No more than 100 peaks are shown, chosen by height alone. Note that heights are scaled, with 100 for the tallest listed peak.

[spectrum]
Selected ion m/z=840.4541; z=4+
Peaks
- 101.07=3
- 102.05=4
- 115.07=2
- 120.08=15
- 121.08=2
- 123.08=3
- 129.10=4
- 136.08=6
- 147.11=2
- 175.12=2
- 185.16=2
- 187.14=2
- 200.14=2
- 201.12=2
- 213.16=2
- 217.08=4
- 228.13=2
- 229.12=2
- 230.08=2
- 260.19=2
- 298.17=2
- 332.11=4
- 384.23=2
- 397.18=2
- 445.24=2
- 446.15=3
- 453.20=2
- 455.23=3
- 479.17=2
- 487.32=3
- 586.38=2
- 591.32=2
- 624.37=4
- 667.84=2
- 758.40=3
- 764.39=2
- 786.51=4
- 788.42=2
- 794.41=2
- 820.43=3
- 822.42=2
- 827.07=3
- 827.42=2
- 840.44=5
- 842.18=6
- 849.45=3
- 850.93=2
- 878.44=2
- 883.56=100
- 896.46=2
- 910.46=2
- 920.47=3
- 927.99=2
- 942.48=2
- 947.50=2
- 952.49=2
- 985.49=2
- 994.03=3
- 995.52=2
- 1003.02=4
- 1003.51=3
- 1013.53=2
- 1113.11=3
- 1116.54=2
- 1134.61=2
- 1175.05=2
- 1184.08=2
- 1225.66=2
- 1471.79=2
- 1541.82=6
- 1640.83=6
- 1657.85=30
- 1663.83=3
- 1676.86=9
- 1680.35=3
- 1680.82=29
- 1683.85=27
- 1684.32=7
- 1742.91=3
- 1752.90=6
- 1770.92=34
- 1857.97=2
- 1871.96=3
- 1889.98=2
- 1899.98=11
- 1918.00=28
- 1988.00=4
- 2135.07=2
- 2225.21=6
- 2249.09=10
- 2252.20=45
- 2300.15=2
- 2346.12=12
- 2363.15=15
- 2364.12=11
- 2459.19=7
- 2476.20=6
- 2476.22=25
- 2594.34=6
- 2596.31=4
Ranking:
* QRVPTKLESLM(+15.99)GSVDLFSEDNIPSLVNILK (0.99)
Mods: oxidation on M11
Monoisotopic mass: 3357.7854 Da
From protein: Myb-binding protein 1A (Mybbp1a, Q7TPV4)
Location: 221-250
Organism: Mus musculus
Precursor neutral mass: 3357.787 Da
Residues the ladder does not order: Q1-V3, P4-D15, E19-D20, S24-L25
Labelled peaks:
  147.11 y1
  260.19 y2
  187.14 y3++
  487.32 y4
  586.38 y5
  786.51 y7
  883.56 y8
  384.23 b3
  1657.85 b15
  1770.92 b16
  1918.00 b17
  1003.02 b18++
  2249.09 b20
  2363.15 b21
  2476.22 b22
  129.10 y1-H2O
  1640.83 b15-NH3
  820.43 b15-H2O++
  1752.90 b16-H2O
  1899.98 b17-H2O
  1988.00 b18-NH3
  1116.54 b20-NH3++
  2346.12 b21-NH3
  2459.19 b22-NH3
  2596.31 b24-CH4SO
  101.07 a1
  185.16 int LV-CO
  200.14 int NI-CO
  201.12 int SL
  213.16 int LV
  217.08 int ES
  228.13 int NI
  229.12 int DL
  230.08 int DN
  298.17 int VPT
  332.11 int SED
  446.15 int SEDN
  479.17 int FSED
  624.37 int PSLVNI
  102.05 imm. E
  120.08 imm. F
  121.08 imm. F 13C

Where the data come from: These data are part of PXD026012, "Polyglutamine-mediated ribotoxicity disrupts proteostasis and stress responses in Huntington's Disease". The study's record names Homo sapiens and Mus musculus. Sample conditions: method: HCD, Orbitrap MS/MS peak list (MaxQuant). Protein cleavage by trypsin. Peaks come from MaxQuant's processed lists, in which most multiply charged fragments are given as 1+.